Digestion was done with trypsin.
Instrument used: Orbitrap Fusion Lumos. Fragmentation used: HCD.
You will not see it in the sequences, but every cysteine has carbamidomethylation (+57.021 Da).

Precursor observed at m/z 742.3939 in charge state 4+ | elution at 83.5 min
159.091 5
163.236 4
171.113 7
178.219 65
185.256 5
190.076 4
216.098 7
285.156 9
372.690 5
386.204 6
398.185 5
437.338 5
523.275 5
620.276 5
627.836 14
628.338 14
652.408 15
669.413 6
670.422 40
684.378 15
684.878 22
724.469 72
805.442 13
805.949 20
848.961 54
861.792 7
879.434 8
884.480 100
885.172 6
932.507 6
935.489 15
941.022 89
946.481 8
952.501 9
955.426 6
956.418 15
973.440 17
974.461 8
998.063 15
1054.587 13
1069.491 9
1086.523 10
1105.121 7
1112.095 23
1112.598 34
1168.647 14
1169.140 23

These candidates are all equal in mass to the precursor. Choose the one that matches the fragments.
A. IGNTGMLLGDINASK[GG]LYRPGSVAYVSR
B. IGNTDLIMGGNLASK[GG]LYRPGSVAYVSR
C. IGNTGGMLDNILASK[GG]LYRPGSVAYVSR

Candidate C.

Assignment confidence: firm, 99%
Fragment ions: 171.113 (b2), 216.098 (NT internal), 285.156 (b3), 386.204 (b4), 627.836 (y11++), 628.338 (y11++ M+1), 684.378 (y12++), 684.878 (y12++ M+1), 805.442 (y13++), 805.949 (y13++ M+1), 848.961 (y14++), 884.480 (y15++), 932.507 (y16-NH3++), 935.489 (y9), 941.022 (y16++), 955.426 (b10-H2O), 956.418 (b10-NH3), 973.440 (b10), 1054.587 (y18++), 1069.491 (b11-NH3), 1086.523 (b11), 1112.095 (y19++), 1112.598 (y19++ M+1), 1168.647 (y20++), 1169.140 (y20++ M+1)